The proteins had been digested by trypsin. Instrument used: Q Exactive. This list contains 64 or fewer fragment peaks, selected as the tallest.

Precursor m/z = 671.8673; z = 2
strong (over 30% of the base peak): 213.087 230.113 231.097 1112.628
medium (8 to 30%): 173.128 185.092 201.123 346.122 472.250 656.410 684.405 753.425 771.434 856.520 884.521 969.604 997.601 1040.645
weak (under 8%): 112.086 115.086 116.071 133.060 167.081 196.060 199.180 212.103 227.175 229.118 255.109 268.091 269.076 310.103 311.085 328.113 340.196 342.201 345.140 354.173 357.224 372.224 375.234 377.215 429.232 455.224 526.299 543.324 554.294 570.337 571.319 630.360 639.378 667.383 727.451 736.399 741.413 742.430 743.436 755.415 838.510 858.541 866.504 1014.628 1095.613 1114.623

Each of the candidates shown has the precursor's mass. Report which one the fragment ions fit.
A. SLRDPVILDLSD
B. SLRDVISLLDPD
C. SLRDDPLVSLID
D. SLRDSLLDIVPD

Result: B, SLRDVISLLDPD. Counting the matched b and y ions gives 3 for A, 11 for B, 3 for C and 5 for D.

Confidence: 99%
Peak labels: 231.10: y2, 346.12: y3, 201.12: b2, 357.22: b3, 472.25: b4, 571.32: b5, 684.41: b6, 771.43: b7, 884.52: b8, 997.60: b9, 1112.63: b10, 213.09: y2-H2O, 328.11: y3-H2O, 340.20: b3-NH3, 455.22: b4-NH3, 554.29: b5-NH3, 753.43: b7-H2O, 377.22: b7-H2O^2, 866.50: b8-H2O, 173.13: a2, 543.32: a5, 656.41: a6, 743.44: a7, 856.52: a8, 969.60: a9, 199.18: int LL-CO, 227.18: int LL, 229.12: int LD, 342.20: int LLD, 429.23: int SLLD, 112.09: imm. R-NH3